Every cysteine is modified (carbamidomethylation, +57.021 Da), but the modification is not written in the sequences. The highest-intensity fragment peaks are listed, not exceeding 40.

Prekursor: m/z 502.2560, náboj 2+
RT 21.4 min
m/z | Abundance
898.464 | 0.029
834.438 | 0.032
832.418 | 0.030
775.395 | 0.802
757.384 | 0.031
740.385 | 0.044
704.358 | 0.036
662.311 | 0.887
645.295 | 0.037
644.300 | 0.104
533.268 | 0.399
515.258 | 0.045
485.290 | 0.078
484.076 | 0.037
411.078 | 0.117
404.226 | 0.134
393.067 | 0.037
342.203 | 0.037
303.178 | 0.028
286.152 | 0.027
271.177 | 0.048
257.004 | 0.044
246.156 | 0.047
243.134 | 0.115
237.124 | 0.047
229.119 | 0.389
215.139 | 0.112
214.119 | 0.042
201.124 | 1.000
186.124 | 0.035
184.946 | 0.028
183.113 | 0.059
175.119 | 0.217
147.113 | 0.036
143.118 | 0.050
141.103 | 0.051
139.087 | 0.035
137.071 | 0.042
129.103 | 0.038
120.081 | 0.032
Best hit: DLLEETQR (prob. 99%)
Mods: none
Elemental formula: C41H70N12O17
Calculated monoisotopic mass: 1002.4982 Da
Share of listed intensity explained: 80%
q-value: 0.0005
Precursor neutral mass: 1002.497 Da
Residues the ladder does not order: D1-L2
Fragment matches:
m/z 175.12: y1
m/z 201.12: a2
m/z 215.14: internal-LE-CO
m/z 229.12: b2
m/z 243.13: internal-LE
m/z 286.15: y2-NH3
m/z 303.18: y2
m/z 342.20: b3
m/z 404.23: y3
m/z 515.26: y4-H2O
m/z 533.27: y4
m/z 644.30: y5-H2O
m/z 662.31: y5
m/z 757.38: y6-H2O
m/z 775.40: y6

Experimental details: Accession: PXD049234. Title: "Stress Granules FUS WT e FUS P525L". Sample source (organism): Homo sapiens. The study characterises the protein content of stress granules in a neural human cell model carrying wild-type FUS or the ALS-linked FUS P525L mutant. Stress granules induced by arsenite were immunoprecipitated through GFP-tagged G3BP1, with beads-only controls, in triplicate. The sample: material: stress granule immunoprecipitate; genotype: FUS P525L; treatment: anti-GFP pull-down (GFP-G3BP1); stress: sodium arsenite 0.5 mM. The proteins were cleaved with trypsin. Instrument and fragmentation method: Orbitrap Exploris 480, HCD.